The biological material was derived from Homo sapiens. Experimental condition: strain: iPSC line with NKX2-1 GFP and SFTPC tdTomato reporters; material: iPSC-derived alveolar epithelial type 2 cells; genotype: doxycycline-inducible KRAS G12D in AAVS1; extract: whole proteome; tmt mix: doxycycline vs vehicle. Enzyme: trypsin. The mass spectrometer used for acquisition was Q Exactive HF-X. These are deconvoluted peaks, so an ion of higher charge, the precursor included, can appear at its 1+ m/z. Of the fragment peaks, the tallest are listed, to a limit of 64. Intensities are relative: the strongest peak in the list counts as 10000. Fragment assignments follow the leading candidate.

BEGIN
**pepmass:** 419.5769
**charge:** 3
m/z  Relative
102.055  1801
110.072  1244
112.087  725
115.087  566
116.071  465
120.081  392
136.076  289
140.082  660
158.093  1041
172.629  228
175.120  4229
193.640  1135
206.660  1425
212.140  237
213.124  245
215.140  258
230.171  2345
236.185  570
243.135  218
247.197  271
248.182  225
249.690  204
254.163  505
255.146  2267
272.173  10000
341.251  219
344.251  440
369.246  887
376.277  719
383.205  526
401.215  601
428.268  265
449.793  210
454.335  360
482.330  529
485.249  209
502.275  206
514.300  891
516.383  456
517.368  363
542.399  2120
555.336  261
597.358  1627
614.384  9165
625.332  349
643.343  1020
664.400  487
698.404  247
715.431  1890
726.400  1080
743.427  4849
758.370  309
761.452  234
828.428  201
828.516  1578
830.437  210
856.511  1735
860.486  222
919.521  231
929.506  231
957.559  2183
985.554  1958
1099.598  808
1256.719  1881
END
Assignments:
y1 +R 175.12
y2 +P 272.17
y3 +E 401.22
y4 +L 514.30
y5 +E 643.34
y6 +D 758.37
b1 2+ +[TMT6plex]-R 193.64
b3 +ID 614.38
b4 +E 743.43
b5 +L 856.51
b6 +E 985.55
y1-NH3 158.09
y2-H2O 254.16
y2-NH3 255.15
y3-H2O 383.21
y5-H2O 625.33
b2-NH3 482.33
b3-NH3 597.36
b4-NH3 726.40
a4 715.43
a5 828.52
a6 957.56
precursor 1256.72
EL-CO internal 215.14
EL internal 243.14
immonium E 102.06
immonium R-NH3 112.09
cleaved tag 230.17
Best candidate: [TMT6plex]-RIDELEPR
Est. probability: 0.99
Molecular formula: C51[13C]4H94N15[15N]O17
Monoisotopic mass: 1255.7087 Da
Protein's organism: Homo sapiens
Peptide ends: one end was not made by the enzyme